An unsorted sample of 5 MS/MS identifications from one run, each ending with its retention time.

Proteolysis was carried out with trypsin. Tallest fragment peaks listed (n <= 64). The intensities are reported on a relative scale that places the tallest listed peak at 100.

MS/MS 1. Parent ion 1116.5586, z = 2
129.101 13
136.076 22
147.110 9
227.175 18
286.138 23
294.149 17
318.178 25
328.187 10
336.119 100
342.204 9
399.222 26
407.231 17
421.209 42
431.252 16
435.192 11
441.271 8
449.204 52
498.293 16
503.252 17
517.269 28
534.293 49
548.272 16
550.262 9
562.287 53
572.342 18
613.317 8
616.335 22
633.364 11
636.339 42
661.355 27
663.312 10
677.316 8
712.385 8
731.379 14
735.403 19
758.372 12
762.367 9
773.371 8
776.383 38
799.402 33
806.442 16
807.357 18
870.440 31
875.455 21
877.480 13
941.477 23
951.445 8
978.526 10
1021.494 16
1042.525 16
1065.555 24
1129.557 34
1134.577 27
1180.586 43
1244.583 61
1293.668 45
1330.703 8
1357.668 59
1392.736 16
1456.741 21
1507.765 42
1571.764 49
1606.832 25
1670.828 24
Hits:
* YGDLLVDVIDSTAAYTQLM[Oxidation]K - almost certain
Matched peaks:
129.101 13 y1-18
136.076 22 imm(Y)
147.110 9 ?
227.175 18 int(LL)
286.138 23 int(GDL)
294.149 17 y2
318.178 25 ?
328.187 10 int(LVD)
336.119 100 b3
342.204 9 int(DLL)
399.222 26 int(GDLL)
407.231 17 y3
421.209 42 a4
431.252 16 ?
435.192 11 ?
441.271 8 int(DLLV)
449.204 52 b4
498.293 16 ?
503.252 17 ?
517.269 28 ?
534.293 49 a5
548.272 16 ?
550.262 9 ?
562.287 53 b5
572.342 18 y5-64
613.317 8 ?
616.335 22 ?
633.364 11 a6
636.339 42 y5
661.355 27 b6
663.312 10 ?
677.316 8 ?
712.385 8 ?
731.379 14 ?
735.403 19 y6-64
758.372 12 b7-18
762.367 9 ?
773.371 8 ?
776.383 38 b7
799.402 33 y6
806.442 16 y7-64
807.357 18 ?
870.440 31 y7
875.455 21 b8
877.480 13 y8-64
941.477 23 y8
951.445 8 ?
978.526 10 y9-64
1021.494 16 ?
1042.525 16 y9
1065.555 24 y10-64
1129.557 34 y10
1134.577 27 ?
1180.586 43 y11-64
1244.583 61 y11
1293.668 45 y12-64
1330.703 8 ?
1357.668 59 y12
1392.736 16 y13-64
1456.741 21 y13
1507.765 42 y14-64
1571.764 49 y14
1606.832 25 y15-64
1670.828 24 y15
RT (min): 85.1

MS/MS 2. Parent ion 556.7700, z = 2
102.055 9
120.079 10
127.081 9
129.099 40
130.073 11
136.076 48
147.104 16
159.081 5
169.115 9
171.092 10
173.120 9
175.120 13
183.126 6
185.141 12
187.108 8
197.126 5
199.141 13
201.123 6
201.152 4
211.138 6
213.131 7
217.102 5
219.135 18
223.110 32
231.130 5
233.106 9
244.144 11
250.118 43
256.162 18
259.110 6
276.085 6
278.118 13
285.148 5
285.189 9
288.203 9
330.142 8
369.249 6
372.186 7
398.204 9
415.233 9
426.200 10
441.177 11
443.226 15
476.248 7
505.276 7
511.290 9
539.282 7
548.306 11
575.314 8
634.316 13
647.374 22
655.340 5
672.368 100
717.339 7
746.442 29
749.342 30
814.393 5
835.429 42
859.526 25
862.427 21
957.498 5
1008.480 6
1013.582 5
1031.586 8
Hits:
* NYYPVETAR - almost certain
Matched peaks:
102.055 9 imm(E)
120.079 10 ?
127.081 9 ?
129.099 40 ?
130.073 11 ?
136.076 48 imm(Y)
147.104 16 ?
159.081 5 ?
169.115 9 ?
171.092 10 ?
173.120 9 ?
175.120 13 y1
183.126 6 ?
185.141 12 ?
187.108 8 ?
197.126 5 ?
199.141 13 ?
201.123 6 ?
201.152 4 ?
211.138 6 ?
213.131 7 ?
217.102 5 ?
219.135 18 ?
223.110 32 ?
231.130 5 ?
233.106 9 ?
244.144 11 ?
250.118 43 a2
256.162 18 ?
259.110 6 ?
276.085 6 ?
278.118 13 b2
285.148 5 ?
285.189 9 ?
288.203 9 ?
330.142 8 ?
369.249 6 ?
372.186 7 ?
398.204 9 ?
415.233 9 ?
426.200 10 ?
441.177 11 b3
443.226 15 ?
476.248 7 y4
505.276 7 ?
511.290 9 ?
539.282 7 ?
548.306 11 ?
575.314 8 y5
634.316 13 ?
647.374 22 ?
655.340 5 y6-17
672.368 100 y6
717.339 7 ?
746.442 29 ?
749.342 30 ?
814.393 5 ?
835.429 42 y7
859.526 25 ?
862.427 21 ?
957.498 5 ?
1008.480 6 ?
1013.582 5 ?
1031.586 8 ?
RT (min): 10.1

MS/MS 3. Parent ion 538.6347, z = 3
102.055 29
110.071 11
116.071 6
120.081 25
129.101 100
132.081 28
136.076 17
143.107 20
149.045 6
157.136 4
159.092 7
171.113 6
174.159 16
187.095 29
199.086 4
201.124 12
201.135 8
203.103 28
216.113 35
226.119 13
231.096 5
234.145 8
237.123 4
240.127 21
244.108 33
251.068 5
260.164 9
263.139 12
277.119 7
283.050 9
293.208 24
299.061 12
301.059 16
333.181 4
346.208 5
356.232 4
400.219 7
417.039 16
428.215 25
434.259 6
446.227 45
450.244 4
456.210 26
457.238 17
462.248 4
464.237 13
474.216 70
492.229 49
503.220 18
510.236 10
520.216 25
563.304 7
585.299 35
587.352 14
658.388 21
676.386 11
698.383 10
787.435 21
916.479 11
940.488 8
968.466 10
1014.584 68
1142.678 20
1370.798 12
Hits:
* GWVEKPQILESISK - almost certain
Matched peaks:
102.055 29 imm(E)
110.071 11 ?
116.071 6 ?
120.081 25 ?
129.101 100 y1-18
132.081 28 ?
136.076 17 ?
143.107 20 ?
149.045 6 ?
157.136 4 ?
159.092 7 imm(W)
171.113 6 ?
174.159 16 ?
187.095 29 ?
199.086 4 ?
201.124 12 ?
201.135 8 ?
203.103 28 ?
216.113 35 a2
226.119 13 ?
231.096 5 ?
234.145 8 y2
237.123 4 ?
240.127 21 ?
244.108 33 b2
251.068 5 ?
260.164 9 ?
263.139 12 ?
277.119 7 ?
283.050 9 ?
293.208 24 ?
299.061 12 ?
301.059 16 ?
333.181 4 ?
346.208 5 ?
356.232 4 ?
400.219 7 ?
417.039 16 ?
428.215 25 ?
434.259 6 y4
446.227 45 ?
450.244 4 ?
456.210 26 ?
457.238 17 ?
462.248 4 ?
464.237 13 ?
474.216 70 ?
492.229 49 ?
503.220 18 ?
510.236 10 ?
520.216 25 ?
563.304 7 y5
585.299 35 ?
587.352 14 ?
658.388 21 ?
676.386 11 y6
698.383 10 ?
787.435 21 ?
916.479 11 ?
940.488 8 ?
968.466 10 ?
1014.584 68 y9
1142.678 20 y10
1370.798 12 y12
RT (min): 40.0

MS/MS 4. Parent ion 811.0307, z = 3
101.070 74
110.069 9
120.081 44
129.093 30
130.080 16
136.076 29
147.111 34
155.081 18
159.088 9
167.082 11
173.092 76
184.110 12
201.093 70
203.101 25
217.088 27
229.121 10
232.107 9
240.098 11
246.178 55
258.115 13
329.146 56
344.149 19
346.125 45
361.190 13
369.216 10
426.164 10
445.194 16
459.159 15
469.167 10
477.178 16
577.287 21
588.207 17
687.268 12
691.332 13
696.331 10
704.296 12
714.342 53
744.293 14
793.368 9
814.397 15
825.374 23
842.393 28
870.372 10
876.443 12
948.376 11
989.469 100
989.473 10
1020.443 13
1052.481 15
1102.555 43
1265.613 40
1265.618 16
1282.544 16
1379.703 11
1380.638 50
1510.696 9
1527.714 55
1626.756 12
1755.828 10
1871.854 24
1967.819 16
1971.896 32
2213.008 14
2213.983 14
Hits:
* AEQMTDEVFDYIFQHTDDVK - almost certain
Matched peaks:
101.070 74 imm(Q)
110.069 9 imm(H)
120.081 44 imm(F)
129.093 30 ?
130.080 16 ?
136.076 29 imm(Y)
147.111 34 y1
155.081 18 ?
159.088 9 ?
167.082 11 ?
173.092 76 a2
184.110 12 ?
201.093 70 ?
203.101 25 ?
217.088 27 ?
229.121 10 ?
232.107 9 ?
240.098 11 ?
246.178 55 y2
258.115 13 ?
329.146 56 b3
344.149 19 ?
346.125 45 int(TDE)
361.190 13 ?
369.216 10 ?
426.164 10 int(FDY)
445.194 16 int(TDEV)
459.159 15 ?
469.167 10 int(HTDD)
477.178 16 ?
577.287 21 y5
588.207 17 ?
687.268 12 ?
691.332 13 ?
696.331 10 y6-18
704.296 12 ?
714.342 53 y6
744.293 14 ?
793.368 9 ?
814.397 15 ?
825.374 23 y7-17
842.393 28 y7
870.372 10 ?
876.443 12 ?
948.376 11 ?
989.469 100 y8
989.473 10 ?
1020.443 13 ?
1052.481 15 ?
1102.555 43 y9
1265.613 40 ?
1265.618 16 y10
1282.544 16 ?
1379.703 11 ?
1380.638 50 y11
1510.696 9 y12-17
1527.714 55 y12
1626.756 12 ?
1755.828 10 y14
1871.854 24 ?
1967.819 16 ?
1971.896 32 y16
2213.008 14 y18-18
2213.983 14 y18-17
RT (min): 70.2

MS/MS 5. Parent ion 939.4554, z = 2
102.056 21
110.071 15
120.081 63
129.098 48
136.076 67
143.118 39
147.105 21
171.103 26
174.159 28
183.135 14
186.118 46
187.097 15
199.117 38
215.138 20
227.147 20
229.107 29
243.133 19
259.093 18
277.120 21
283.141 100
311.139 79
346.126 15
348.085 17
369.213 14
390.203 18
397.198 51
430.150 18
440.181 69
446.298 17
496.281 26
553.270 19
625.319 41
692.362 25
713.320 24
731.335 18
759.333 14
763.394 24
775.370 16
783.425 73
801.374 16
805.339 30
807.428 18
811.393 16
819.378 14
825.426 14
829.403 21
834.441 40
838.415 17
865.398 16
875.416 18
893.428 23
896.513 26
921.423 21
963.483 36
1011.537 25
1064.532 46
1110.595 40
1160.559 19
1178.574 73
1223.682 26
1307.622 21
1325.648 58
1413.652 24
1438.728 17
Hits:
* YFELFNTEAAMDSIVK - almost certain
Matched peaks:
102.056 21 imm(E)
110.071 15 ?
120.081 63 imm(F)
129.098 48 ?
136.076 67 imm(Y)
143.118 39 ?
147.105 21 ?
171.103 26 ?
174.159 28 ?
183.135 14 ?
186.118 46 ?
187.097 15 ?
199.117 38 ?
215.138 20 int(EL-28)
227.147 20 ?
229.107 29 ?
243.133 19 int(EL)
259.093 18 ?
277.120 21 int(FE)
283.141 100 a2
311.139 79 b2
346.126 15 ?
348.085 17 ?
369.213 14 ?
390.203 18 int(FEL)
397.198 51 ?
430.150 18 ?
440.181 69 b3
446.298 17 y4
496.281 26 ?
553.270 19 b4
625.319 41 ?
692.362 25 y6
713.320 24 ?
731.335 18 ?
759.333 14 ?
763.394 24 ?
775.370 16 ?
783.425 73 ?
801.374 16 ?
805.339 30 ?
807.428 18 ?
811.393 16 ?
819.378 14 ?
825.426 14 ?
829.403 21 ?
834.441 40 y8
838.415 17 ?
865.398 16 ?
875.416 18 ?
893.428 23 ?
896.513 26 ?
921.423 21 ?
963.483 36 y9
1011.537 25 ?
1064.532 46 y10
1110.595 40 ?
1160.559 19 y11-18
1178.574 73 y11
1223.682 26 ?
1307.622 21 y12-18
1325.648 58 y12
1413.652 24 ?
1438.728 17 y13
RT (min): 72.0